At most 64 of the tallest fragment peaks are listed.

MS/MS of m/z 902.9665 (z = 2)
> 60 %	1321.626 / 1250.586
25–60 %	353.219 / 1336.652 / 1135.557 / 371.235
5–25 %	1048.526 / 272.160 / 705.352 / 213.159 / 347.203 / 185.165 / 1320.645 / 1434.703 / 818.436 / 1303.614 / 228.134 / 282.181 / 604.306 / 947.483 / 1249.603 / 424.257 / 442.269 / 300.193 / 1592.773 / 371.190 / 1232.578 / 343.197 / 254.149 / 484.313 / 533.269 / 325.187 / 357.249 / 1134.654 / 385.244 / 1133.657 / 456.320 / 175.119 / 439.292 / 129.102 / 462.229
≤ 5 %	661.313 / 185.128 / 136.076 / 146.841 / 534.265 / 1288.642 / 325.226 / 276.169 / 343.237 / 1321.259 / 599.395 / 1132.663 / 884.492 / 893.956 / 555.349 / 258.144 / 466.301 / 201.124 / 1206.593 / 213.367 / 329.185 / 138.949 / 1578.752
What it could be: {"VLSAIAN[Deamidated]STELTAADATR": 0.99}
Monoisotopic mass: 1803.9214 Da | Precursor error: -1.6 ppm | Intensity explained: 72% | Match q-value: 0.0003 | Neutral mass: 1803.918 Da | Order taken from the database: V1-L2
Ions assigned: y1 = 175.12; y2 = 276.17; y3 = 347.20; y4 = 462.23; y5 = 533.27; y6 = 604.31; y7 = 705.35; y8 = 818.44; y9 = 947.48; y10 = 1048.53; y11 = 1135.56; y12 = 1250.59; y13 = 1321.63; y13^2+ = 661.31; y14 = 1434.70; y16 = 1592.77; b2 = 213.16; b3 = 300.19; b5 = 484.31; b6 = 555.35; y12-H2O = 1232.58; y13-H2O = 1303.61; b3-H2O = 282.18; b4-H2O = 353.22; b5-H2O = 466.30; a2 = 185.17; a5 = 456.32; prec-H2O^2+ = 893.96; internal-AI = 185.13; internal-LS = 201.12; internal-LSA-H2O = 254.15; internal-LSA = 272.16; internal-SAIA = 343.20; internal-AIAN[Deamidated] = 371.19; internal-LSAI = 385.24

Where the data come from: Sample from Maribacter sp. MAR_2009_72. Recorded for this sample: strain: MAR_2009_72 (DSM 29384); material: cells; medium: HaHa_100V with 0.3 g/L casamino acids; treatment: galactose; dose: 2 g/L; time: harvest at OD600 0.25. Protein cleavage by trypsin. Spectra from Q Exactive HF, fragmentation method HCD.